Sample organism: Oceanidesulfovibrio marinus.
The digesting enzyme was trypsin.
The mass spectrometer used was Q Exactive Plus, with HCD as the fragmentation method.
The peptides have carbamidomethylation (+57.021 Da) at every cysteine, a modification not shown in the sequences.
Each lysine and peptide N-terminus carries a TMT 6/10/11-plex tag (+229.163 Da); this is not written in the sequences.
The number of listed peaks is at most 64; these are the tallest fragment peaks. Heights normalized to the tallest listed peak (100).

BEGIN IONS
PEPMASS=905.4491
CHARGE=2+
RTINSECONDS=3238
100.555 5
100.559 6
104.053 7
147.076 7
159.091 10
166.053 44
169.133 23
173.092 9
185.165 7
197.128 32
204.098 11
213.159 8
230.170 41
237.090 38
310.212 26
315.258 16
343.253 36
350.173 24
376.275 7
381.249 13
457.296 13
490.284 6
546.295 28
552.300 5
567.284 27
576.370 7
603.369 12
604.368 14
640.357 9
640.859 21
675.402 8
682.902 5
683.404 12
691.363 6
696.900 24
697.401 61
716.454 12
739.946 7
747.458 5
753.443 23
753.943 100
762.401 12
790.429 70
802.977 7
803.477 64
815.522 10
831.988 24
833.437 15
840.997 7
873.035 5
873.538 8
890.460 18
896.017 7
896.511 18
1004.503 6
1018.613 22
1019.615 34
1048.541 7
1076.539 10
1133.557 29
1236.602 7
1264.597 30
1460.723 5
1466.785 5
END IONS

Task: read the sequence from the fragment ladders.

The precursor appears at m/z 905.4491 with charge 2+; its neutral mass is 1808.884 Da.

Reading from the C-terminal end, the y series starts at water plus a proton (19.018):
y1 166.053: +147.035 = M(+15.99)
y2 237.090: +71.037 = A
y3 350.173: +113.083 = L/I
y5 546.295: +196.122 = possibly P + V
Intact peptide (MH+) less the final y ion: 1263.60 = an unresolved gap

The b series is read from the N-terminus and starts from a proton (1.007):
b1 343.253: +342.246 = L/I with the terminal +229.16
b 691.363: +348.110 = an unresolved gap
b 762.401: +71.038 = A
b 833.437: +71.036 = A
b 890.460: +57.023 = G
b 1076.539: +186.079 = W
b 1133.557: +57.018 = G
b 1264.597: +131.040 = M
b 1460.723: +196.126 = possibly P + V
Last b ion to MH+ minus water: 331.16 = an unresolved gap

From these steps alone: L[gap 348.110]AAGWGM[gap 196.126]LAM(ox). L stands for leucine or isoleucine, which have the same mass.

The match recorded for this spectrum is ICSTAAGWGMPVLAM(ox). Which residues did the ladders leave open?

C(cam)ST weighs 348.110, for the gap of 348.110.
PV weighs 196.121, for the gap of 196.126.
Whole peptide: calculated 1808.883 Da, measured 1808.884.

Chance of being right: 99%
Peaks accounted for:
  166.053 y1
  237.090 y2
  350.173 y3
  546.295 y5
  343.253 b1
  691.363 b4
  762.401 b5
  833.437 b6
  890.460 b7
  1076.539 b8
  1133.557 b9
  1264.597 b10
  1460.723 b12
  173.092 y2-64
  315.258 a1
  1048.541 a8
  1236.602 a10
  310.212 int PVL
  381.249 int PVLA
  104.053 imm. M
  159.091 imm. W
  230.170 whole tag